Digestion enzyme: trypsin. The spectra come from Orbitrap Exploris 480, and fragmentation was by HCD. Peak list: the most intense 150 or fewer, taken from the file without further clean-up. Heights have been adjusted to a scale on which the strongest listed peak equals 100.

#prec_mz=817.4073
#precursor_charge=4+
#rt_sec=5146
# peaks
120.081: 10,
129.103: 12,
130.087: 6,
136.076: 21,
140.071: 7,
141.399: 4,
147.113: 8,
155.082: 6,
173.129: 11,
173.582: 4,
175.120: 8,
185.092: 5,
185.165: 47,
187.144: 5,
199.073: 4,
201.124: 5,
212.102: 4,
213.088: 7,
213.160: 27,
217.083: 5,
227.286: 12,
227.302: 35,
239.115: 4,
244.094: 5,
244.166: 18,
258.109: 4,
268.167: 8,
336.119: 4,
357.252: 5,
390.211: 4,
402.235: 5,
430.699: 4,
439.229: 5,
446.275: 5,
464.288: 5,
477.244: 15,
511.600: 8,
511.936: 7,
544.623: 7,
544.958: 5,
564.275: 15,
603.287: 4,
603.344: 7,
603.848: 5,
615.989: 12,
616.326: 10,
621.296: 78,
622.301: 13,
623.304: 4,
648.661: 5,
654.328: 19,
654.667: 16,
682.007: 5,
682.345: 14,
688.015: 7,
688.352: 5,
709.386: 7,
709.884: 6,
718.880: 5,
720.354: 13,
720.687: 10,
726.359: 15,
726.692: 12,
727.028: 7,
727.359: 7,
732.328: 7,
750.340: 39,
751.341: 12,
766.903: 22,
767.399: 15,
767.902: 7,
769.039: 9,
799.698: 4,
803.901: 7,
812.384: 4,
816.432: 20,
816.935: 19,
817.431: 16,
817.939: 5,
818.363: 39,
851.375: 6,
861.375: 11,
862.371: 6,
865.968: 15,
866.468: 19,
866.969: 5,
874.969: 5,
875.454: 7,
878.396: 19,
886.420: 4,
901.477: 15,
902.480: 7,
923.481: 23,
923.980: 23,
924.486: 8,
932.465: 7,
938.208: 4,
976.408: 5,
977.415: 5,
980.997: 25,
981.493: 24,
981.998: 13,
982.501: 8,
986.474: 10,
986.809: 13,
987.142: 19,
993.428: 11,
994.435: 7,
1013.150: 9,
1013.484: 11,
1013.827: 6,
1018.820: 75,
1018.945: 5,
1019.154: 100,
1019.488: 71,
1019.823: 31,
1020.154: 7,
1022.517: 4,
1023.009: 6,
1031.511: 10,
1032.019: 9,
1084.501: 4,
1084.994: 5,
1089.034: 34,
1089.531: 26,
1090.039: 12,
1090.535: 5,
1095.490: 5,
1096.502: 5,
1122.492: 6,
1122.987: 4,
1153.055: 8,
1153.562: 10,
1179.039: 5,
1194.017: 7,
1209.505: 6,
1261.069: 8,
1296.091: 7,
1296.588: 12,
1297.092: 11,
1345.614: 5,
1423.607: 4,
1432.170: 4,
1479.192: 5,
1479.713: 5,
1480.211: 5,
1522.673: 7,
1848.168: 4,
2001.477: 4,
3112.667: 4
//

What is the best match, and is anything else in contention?
VLPPGLVAYLHTRPDDVVDDTDQEGSSTNR, probability 0.99

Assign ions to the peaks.
175.120,y1
390.211,y3
477.244,y4
564.275,y5
621.296,y6
750.340,y7
878.396,y8
993.428,y9
1209.505,y11
1423.607,y13
1522.673,y14
1122.492,y20^2
1179.039,y21^2
1296.091,y23^2
1345.614,y24^2
1479.192,y27^2
986.474,y27^3
1018.820,y28^3
213.160,b2
464.288,b5
1031.511,b29^3
603.287,y6-H2O
732.328,y7-H2O
861.375,y8-NH3
430.699,y8-H2O^2
976.408,y9-NH3
446.275,b5-H2O
185.165,a2
155.082,internal-PG
185.092,internal-PD-CO
199.073,internal-DT-H2O
213.088,internal-PD
217.083,internal-DT
239.115,internal-HT
244.094,internal-DQ
258.109,internal-QE
268.167,internal-PGL
136.076,imm(Y)
622.301,y6 M+1
623.304,y6 M+2
751.341,y7 M+1
862.371,y8-NH3 M+1
977.415,y9-NH3 M+1
986.809,y27^3 M+1
987.142,y27^3 M+2
994.435,y9 M+1
1019.154,y28^3 M+1
1019.488,y28^3 M+2
1019.823,y28^3 M+3
1122.987,y20^2 M+1
1296.588,y23^2 M+1
1297.092,y23^2 M+2

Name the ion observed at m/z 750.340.
What appears at m/z 750.340 is y7, namely the last 7 residues (EGSSTNR), charge 1+.

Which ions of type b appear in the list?
b2, b5 and b29.